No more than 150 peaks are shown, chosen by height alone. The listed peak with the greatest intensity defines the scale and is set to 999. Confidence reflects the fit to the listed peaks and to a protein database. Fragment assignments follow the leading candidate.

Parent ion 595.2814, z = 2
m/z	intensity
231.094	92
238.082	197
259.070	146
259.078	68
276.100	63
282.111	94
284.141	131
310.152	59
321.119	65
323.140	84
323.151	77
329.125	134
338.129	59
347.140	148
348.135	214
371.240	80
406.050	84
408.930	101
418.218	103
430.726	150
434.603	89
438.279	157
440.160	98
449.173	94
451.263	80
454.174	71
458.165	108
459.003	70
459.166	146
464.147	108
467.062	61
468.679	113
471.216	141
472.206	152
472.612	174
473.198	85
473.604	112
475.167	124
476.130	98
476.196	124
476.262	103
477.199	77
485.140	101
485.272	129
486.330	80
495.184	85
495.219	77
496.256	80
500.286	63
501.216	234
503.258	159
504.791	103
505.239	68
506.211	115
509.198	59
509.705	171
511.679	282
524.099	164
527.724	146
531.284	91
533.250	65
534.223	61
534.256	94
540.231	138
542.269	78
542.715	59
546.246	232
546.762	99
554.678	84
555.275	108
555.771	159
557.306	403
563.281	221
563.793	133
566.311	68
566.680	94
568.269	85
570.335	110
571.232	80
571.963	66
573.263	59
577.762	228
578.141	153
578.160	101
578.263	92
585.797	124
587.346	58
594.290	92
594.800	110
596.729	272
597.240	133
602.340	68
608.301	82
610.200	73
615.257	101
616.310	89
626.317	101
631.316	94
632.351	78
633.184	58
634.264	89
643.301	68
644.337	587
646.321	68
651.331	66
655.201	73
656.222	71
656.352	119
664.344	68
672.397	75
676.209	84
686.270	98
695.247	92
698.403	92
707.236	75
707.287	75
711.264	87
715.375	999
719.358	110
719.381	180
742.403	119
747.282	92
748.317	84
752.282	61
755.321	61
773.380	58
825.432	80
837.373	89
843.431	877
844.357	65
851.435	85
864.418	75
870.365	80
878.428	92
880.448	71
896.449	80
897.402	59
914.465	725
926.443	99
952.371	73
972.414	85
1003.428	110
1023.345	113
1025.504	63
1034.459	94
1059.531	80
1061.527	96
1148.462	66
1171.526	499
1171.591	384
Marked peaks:
371.240	y(3) +VPR
500.286	y(4) +E
557.306	y(5) +G
644.337	y(6) +S
715.375	y(7) +A
843.431	y(8) +Q
914.465	y(9) +A
276.100	b(2) +M[+15.9949]Q
347.140	b(3) +A
825.432	y(8)-H2O
896.449	y(9)-H2O
1025.504	y(10)-NH3
259.078	b(2)-NH3
329.125	b(3)-H2O
458.165	b(4)-NH3
615.257	b(6)-H2O
Top candidate: M[+15.9949]QAQASGEVPR
Reliability: 99%
Other contenders: none in contention
Mods: oxidation on M1; Calculated mass: 1188.5557 Da; Intensity explained: 24%; Protein: Curli production assembly/transport component csgg (CCNA_02207, A0A0H3CBG3); Location: 34-44; Protein's organism: Caulobacter vibrioides; Observed mass: 1188.548 Da; Order taken from the database: M1-Q2, V9-R11

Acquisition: The material is from Caulobacter vibrioides NA1000. Sample conditions: strain: NA1000; material: whole cells. enzyme=trypsin. Instrument | timsTOF Pro.